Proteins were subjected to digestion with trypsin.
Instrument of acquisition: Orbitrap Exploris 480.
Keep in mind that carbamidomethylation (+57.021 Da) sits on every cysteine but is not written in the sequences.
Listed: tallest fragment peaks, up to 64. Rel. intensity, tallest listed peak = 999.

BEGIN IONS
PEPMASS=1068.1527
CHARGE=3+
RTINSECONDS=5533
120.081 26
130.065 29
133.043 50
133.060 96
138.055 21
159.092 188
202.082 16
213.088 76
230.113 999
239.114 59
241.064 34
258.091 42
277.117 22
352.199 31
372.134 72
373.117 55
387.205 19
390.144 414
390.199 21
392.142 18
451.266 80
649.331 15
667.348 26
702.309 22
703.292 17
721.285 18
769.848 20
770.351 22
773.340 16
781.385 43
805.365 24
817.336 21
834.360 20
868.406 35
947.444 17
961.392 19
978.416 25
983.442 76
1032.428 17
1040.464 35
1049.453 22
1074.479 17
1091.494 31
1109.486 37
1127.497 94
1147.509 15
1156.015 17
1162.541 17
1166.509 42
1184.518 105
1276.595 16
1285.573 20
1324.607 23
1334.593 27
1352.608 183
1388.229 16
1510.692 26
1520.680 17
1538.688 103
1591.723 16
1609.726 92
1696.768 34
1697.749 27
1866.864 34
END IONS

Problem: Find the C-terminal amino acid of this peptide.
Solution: Asparagine, symbol N.

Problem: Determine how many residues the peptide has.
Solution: 30 residues.

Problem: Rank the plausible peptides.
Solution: HTIVSENSDGSGPAWASGLNSNEFELICPN, probability 0.99

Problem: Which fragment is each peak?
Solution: y1 = 133.060, y2 = 230.113, y3 = 390.144, b2 = 239.114, b3 = 352.199, b4 = 451.266, b6 = 667.348, b7 = 781.385, b9 = 983.442, b10 = 1040.464, b11 = 1127.497, b12 = 1184.518, b14 = 1352.608, b15 = 1538.688, b15++ = 769.848, b16 = 1609.726, b16++ = 805.365, b17 = 1696.768, b19 = 1866.864, b22++ = 1091.494, b23++ = 1156.015, y2-NH3 = 213.088, y3-H2O = 372.134, y3-NH3 = 373.117, b6-H2O = 649.331, b11-H2O = 1109.486, b12-H2O = 1166.509, b14-H2O = 1334.593, b15-H2O = 1520.680, b16-H2O = 1591.723, b23-NH3++ = 1147.509, a14 = 1324.607, a15 = 1510.692, int NS = 202.082, int CP = 258.091, int EF = 277.117, int LIC = 387.205, int FEL = 390.199, immonium F = 120.081, immonium C(cam) = 133.043, immonium W = 159.092, b15++ 13C = 770.351

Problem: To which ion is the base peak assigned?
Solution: m/z 230.113: y2, the last 2 residues (PN), charge 1+.

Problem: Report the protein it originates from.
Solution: Serotransferrin (A0A8C4EL87), residues 575 to 604; the same sequence is also encoded elsewhere (other genes: 5).

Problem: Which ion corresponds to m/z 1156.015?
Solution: That peak, m/z 1156.015, is b23++: the first 23 residues (HTIVSENSDGSGPAWASGLNSNE), charge 2+.